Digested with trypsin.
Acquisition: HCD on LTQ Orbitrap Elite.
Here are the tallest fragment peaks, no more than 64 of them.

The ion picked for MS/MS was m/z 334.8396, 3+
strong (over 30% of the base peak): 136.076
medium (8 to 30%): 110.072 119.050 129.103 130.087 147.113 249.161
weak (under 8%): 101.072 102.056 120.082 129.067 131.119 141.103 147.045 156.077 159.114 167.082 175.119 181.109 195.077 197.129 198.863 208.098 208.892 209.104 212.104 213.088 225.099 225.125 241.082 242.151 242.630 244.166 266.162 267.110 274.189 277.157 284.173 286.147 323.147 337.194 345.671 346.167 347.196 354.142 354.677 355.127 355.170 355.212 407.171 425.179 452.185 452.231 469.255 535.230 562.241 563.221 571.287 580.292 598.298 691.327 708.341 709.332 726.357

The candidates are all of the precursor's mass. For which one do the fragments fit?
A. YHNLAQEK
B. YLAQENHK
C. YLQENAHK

Answer: C (YLQENAHK). Matching b and y ions: 1 for A, 4 for B and 7 for C.

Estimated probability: 99%
What each peak is: 147.113 y1, 284.173 y2, 355.212 y3, 469.255 y4, 598.298 y5, 726.357 y6, 277.157 b2, 129.103 y1-18, 130.087 y1-17, 266.162 y2-18, 452.231 y4-17, 580.292 y5-18, 708.341 y6-18, 709.332 y6-17, 354.677 y6-18(2+), 355.170 y6-17(2+), 249.161 a2, 181.109 AH-28 internal, 209.104 AH internal, 242.151 LQ internal, 323.147 NAH internal, 101.072 Q immonium, 102.056 E immonium, 110.072 H immonium, 136.076 Y immonium